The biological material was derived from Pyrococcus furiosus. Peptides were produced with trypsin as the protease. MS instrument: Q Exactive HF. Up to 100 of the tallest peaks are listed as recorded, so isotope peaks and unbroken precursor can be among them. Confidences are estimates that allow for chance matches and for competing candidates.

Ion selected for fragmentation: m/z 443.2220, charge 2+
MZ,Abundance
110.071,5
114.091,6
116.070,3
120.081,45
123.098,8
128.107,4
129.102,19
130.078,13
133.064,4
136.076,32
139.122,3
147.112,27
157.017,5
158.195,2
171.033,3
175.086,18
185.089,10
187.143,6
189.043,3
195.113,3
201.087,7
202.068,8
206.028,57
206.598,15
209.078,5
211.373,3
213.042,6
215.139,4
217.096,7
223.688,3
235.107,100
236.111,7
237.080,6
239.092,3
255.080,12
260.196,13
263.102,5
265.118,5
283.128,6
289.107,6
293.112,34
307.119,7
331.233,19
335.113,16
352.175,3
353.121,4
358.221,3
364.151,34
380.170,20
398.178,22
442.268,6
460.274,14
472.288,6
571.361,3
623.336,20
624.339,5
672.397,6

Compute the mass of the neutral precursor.
884.429 Da; that is (m/z − 1.00728) times 2.

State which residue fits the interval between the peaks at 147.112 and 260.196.
Peak-to-peak difference 113.084; matches leucine or isoleucine (L/I), residue mass 113.084.

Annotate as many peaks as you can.
120.081 F immonium | 129.102 y1-18 | 136.076 Y immonium | 147.112 y1 | 201.087 internal-EA | 235.107 a2 | 236.111 a2 iso1 | 260.196 y2 | 263.102 b2 | 265.118 internal-YE-28 | 293.112 internal-YE | 331.233 y3 | 364.151 internal-YEA | 460.274 y4 | 623.336 y5 | 624.339 y5 iso1

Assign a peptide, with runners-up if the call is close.
  DFYEALK | 0.99

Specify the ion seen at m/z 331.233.
m/z 331.233 is y3: the last 3 residues (ALK), charge 1+.